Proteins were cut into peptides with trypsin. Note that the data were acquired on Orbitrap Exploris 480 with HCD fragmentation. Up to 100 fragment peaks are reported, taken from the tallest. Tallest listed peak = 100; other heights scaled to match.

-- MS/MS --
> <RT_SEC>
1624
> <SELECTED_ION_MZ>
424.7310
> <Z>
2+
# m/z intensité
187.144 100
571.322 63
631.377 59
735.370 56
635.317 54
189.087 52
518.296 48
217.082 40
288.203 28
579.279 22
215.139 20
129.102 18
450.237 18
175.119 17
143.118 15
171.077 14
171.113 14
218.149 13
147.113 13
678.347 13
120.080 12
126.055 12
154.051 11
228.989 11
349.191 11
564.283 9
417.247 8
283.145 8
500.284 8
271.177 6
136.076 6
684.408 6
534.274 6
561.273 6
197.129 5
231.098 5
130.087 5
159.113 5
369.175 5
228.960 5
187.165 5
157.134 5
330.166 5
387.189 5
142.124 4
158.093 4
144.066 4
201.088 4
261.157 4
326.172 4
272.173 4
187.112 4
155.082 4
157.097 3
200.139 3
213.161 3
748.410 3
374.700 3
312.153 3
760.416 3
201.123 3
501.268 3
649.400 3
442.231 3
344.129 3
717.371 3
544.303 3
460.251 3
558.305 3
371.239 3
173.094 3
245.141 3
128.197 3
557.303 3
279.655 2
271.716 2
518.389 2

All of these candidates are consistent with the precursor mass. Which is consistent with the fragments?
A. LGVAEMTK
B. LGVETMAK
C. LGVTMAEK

B - LGVETMAK.

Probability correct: 99%
Assigned peaks:
  129.102 y1-H2O
  130.087 y1-NH3
  143.118 a2
  147.113 y1
  171.113 b2
  200.139 y2-H2O
  201.123 y2-NH3
  218.149 y2
  312.153 int. VET-H2O
  330.166 int. VET
  349.191 y3
  387.189 int. GVET
  450.237 y4
  561.273 y5-H2O
  579.279 y5
  678.347 y6
  735.370 y7